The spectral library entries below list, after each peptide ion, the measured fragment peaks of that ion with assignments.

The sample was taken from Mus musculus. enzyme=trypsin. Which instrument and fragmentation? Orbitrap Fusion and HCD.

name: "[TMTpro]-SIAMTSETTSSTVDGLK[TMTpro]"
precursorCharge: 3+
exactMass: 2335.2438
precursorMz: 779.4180
peaks:
  - [101.07, 9]
  - [110.07, 17]
  - [120.08, 21]
  - [173.50, 43]
  - [185.09, 9]
  - [217.13, 19]
  - [230.17, 14]
  - [233.18, 9]
  - [244.09, 8]
  - [245.13, 7]
  - [278.18, 26]
  - [305.22, 23, "tag ion"]
  - [323.23, 13]
  - [334.73, 11]
  - [354.21, 7]
  - [384.76, 12]
  - [388.29, 11]
  - [390.31, 12]
  - [398.76, 35]
  - [404.73, 9]
  - [418.30, 42]
  - [427.27, 22]
  - [430.24, 7]
  - [430.74, 7]
  - [435.78, 25]
  - [439.24, 11]
  - [441.26, 9]
  - [451.32, 100, "y1"]
  - [468.28, 8]
  - [477.23, 14]
  - [477.30, 15]
  - [491.30, 34]
  - [527.36, 14]
  - [532.81, 56]
  - [541.82, 21]
  - [548.38, 21, "a3"]
  - [550.39, 7]
  - [555.36, 59]
  - [564.41, 7, "y2"]
  - [576.37, 17, "b3"]
  - [580.36, 13]
  - [596.31, 8]
  - [604.81, 9]
  - [621.43, 14, "y3"]
  - [637.39, 60]
  - [640.45, 7]
  - [668.44, 24]
  - [707.41, 19, "b4"]
  - [728.88, 10]
  - [736.46, 21, "y4"]
  - [747.89, 11]
  - [763.46, 8]
  - [784.46, 24]
  - [796.50, 19]
  - [808.46, 15, "b5"]
  - [835.52, 8, "y5"]
  - [853.52, 9]
  - [863.50, 6]
  - [881.51, 81]
  - [895.49, 8, "b6"]
  - [981.58, 10]
  - [996.53, 17, "a7"]
  - [1024.53, 10, "b7"]
  - [1107.57, 10, "b8-H2O"]
Probability: 0.98

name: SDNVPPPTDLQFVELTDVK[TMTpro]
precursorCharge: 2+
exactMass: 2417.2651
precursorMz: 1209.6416
peaks:
  - [100.52, 4]
  - [102.94, 3]
  - [108.44, 3]
  - [109.52, 3]
  - [122.78, 4]
  - [138.06, 6]
  - [139.80, 4]
  - [148.80, 4]
  - [151.71, 4]
  - [160.73, 4]
  - [172.64, 5]
  - [173.49, 20]
  - [173.50, 59]
  - [186.12, 10]
  - [187.99, 5]
  - [195.11, 8]
  - [196.60, 5]
  - [203.07, 10, "b2"]
  - [206.11, 5]
  - [216.61, 5]
  - [230.08, 6]
  - [230.17, 8]
  - [259.08, 6]
  - [314.14, 5, "internal-PTD"]
  - [317.11, 29, "b3"]
  - [322.73, 5]
  - [371.16, 7]
  - [388.18, 7, "a4"]
  - [393.18, 7]
  - [393.22, 6, "internal-PPPT"]
  - [411.19, 19, "internal-PPTD"]
  - [414.16, 17]
  - [416.18, 6, "b4"]
  - [451.32, 39, "y1"]
  - [477.53, 11]
  - [477.57, 14]
  - [485.24, 14]
  - [508.24, 20, "internal-PPPTD"]
  - [524.27, 10, "internal-PPTDL"]
  - [550.39, 38, "y2"]
  - [652.33, 17, "internal-PPTDLQ"]
  - [656.75, 6]
  - [665.42, 16, "y3"]
  - [698.55, 6]
  - [749.38, 7]
  - [766.47, 24, "y4"]
  - [879.55, 22, "y5"]
  - [945.02, 8, "y14-NH3^2+"]
  - [953.53, 30, "y14^2+"]
  - [954.03, 90]
  - [971.19, 7]
  - [990.58, 8, "y6-H2O"]
  - [993.55, 13, "y15-NH3^2+"]
  - [995.52, 7]
  - [1002.06, 31, "y15^2+"]
  - [1002.56, 100]
  - [1008.60, 29, "y6"]
  - [1107.66, 15, "y7"]
  - [1254.73, 16, "y8"]
  - [1356.67, 8]
  - [1499.13, 7]
  - [1516.67, 8]
  - [1849.02, 9]
Probability: 0.99

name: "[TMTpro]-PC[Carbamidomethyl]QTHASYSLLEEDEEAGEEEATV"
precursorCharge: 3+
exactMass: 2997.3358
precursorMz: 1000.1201
peaks:
  - [102.06, 37, "immonium E"]
  - [138.06, 9]
  - [145.10, 7]
  - [155.08, 8]
  - [168.07, 8]
  - [173.09, 17]
  - [173.13, 7]
  - [173.49, 7]
  - [173.50, 100]
  - [187.07, 19]
  - [201.09, 9]
  - [201.12, 9, "y2-H2O"]
  - [219.13, 35, "y2"]
  - [230.10, 7]
  - [241.08, 16]
  - [242.15, 12]
  - [245.08, 11]
  - [258.09, 12]
  - [258.11, 9, "internal-EAG"]
  - [259.09, 30]
  - [272.16, 10, "y3-H2O"]
  - [284.12, 7]
  - [312.12, 7, "internal-EEA-H2O"]
  - [316.11, 12, "internal-GEE"]
  - [323.23, 37]
  - [330.13, 7, "internal-EEA"]
  - [356.11, 8, "internal-EED-H2O"]
  - [369.14, 8]
  - [374.12, 12, "internal-EED"]
  - [386.15, 8]
  - [388.14, 7, "internal-EEE"]
  - [427.15, 7]
  - [451.32, 8]
  - [476.97, 7]
  - [477.02, 11]
  - [477.06, 12]
  - [487.20, 7]
  - [564.62, 8]
  - [645.98, 27]
  - [668.82, 12, "b9^2+"]
  - [689.00, 7]
  - [711.36, 7]
  - [716.36, 16, "b10-H2O^2+"]
  - [725.36, 32, "b10^2+"]
  - [732.01, 10]
  - [732.34, 21]
  - [755.68, 14]
  - [781.91, 20, "b11^2+"]
  - [846.43, 33, "b12^2+"]
  - [855.05, 8]
  - [910.94, 15, "b13^2+"]
  - [968.46, 37, "b14^2+"]
  - [1009.98, 7]
  - [1024.48, 8, "b15-NH3^2+"]
  - [1032.98, 35, "b15^2+"]
  - [1061.50, 7]
  - [1088.51, 16]
  - [1089.00, 16, "b16-NH3^2+"]
  - [1097.50, 27, "b16^2+"]
  - [1119.52, 7]
  - [1133.02, 13, "b17^2+"]
  - [1161.54, 18, "b18^2+"]
  - [1226.06, 9, "b19^2+"]
  - [1226.56, 16, "b19^2+ M+1"]
Probability: 0.99